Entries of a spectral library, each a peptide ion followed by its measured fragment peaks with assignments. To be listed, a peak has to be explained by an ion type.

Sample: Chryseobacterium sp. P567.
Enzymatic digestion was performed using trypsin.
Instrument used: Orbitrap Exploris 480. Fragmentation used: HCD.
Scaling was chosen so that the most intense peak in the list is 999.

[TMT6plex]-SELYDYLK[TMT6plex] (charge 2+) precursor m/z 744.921
136.0758 72 imm(Y)
230.1701 755 whole tag
289.2073 86 a1
317.2021 168 b1
376.2758 517 y1
418.2500 139 a2
428.2345 31 b2-H2O
446.2449 548 b2
489.3600 234 y2
531.3342 124 a3
559.3286 377 b3
652.4228 715 y3
694.3975 83 a4
722.3920 204 b4
735.9158 158 p-H2O 2+
767.4495 272 y4
819.4069 28 b5-H2O
837.4175 999 b5
930.5124 288 y5
972.4849 82 a6
1000.4811 380 b6
1043.5966 198 y6
1085.5660 39 a7
1113.5657 247 b7
1172.6411 116 y7
Confidence: firm

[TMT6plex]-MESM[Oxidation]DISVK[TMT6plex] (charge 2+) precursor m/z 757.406
230.1699 146 whole tag
333.2153 25 a1
361.2105 38 b1
376.2754 138 y1
462.2588 19 a2
475.3430 23 y2
490.2528 51 b2
549.2894 25 a3
562.3757 50 y3
577.2849 21 b3
675.4600 73 y4
725.4039 999 p-CH4SO 2+
748.3993 19 p-H2O 2+
775.3475 86 b5-CH4SO
790.4910 19 y5
839.3442 29 b5
888.4317 29 b6-CH4SO
960.5546 33 y7-CH4SO
975.4639 27 b7-CH4SO
1074.5320 18 b8-CH4SO
1089.5986 33 y8-CH4SO
Confidence: firm

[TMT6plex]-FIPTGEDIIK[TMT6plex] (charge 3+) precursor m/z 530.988
120.0807 999 imm(F)
187.0712 85 int GE
230.1702 184 whole tag
302.0982 55 int GED
376.2759 641 y1
377.2387 239 b1
462.3277 86 a2
489.3597 808 y2
490.3228 619 b2
500.1991 82 int PTGED
602.4440 95 y3
688.4226 124 b4
717.4716 79 y4
745.4449 97 b5
874.4857 64 b6
989.5135 385 b7
Confidence: firm

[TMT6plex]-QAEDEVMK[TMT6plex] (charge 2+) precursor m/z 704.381
230.1701 999 whole tag
330.2334 190 a1
358.2289 389 b1
376.2758 461 y1
429.2687 142 b2
507.3164 311 y2
558.3077 168 b3
606.3832 192 y3
673.3356 543 b4
695.3723 162 p-H2O 2+
695.8671 277 p-NH3 2+
735.4260 385 y4
802.3770 370 b5
850.4514 225 y5
901.4443 262 b6
979.4922 175 y6
1032.4818 156 b7
1050.5297 383 y7
Confidence: firm

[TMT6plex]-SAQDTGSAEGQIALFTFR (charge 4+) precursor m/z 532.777
120.0805 396 imm(F)
159.0762 109 int TG
175.1187 249 y1
186.0870 261 int GQ
201.0868 197 int AE
305.1606 152 y2-NH3
315.1298 114 int AQD
317.2019 105 b1
322.1870 114 y2
388.2393 472 b2
423.2347 414 y3
516.2973 489 b3
570.3028 999 y4
631.3242 848 b4
683.3867 997 y5
732.3710 202 b5
754.4235 937 y6
789.3926 184 b6
858.4131 224 b7-H2O
867.5064 288 y7
876.4243 155 b7
929.4502 131 b8-H2O
947.4608 124 b8
1052.5878 208 y9
Confidence: firm

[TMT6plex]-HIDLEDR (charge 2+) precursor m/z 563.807
110.0711 111 imm(H)
112.0867 79 imm(R-NH3)
158.0922 105 y1-NH3
175.1189 999 y1
230.1702 570 whole tag
273.1199 121 y2-NH3
290.1461 590 y2
339.2346 122 a1
367.2295 383 b1
480.3123 115 b2
532.2722 527 y4
595.3401 743 b3
647.3010 128 y5
708.4235 195 b4
760.3818 279 y6
809.4729 62 a5
837.4659 234 b5
952.4915 309 b6
Confidence: firm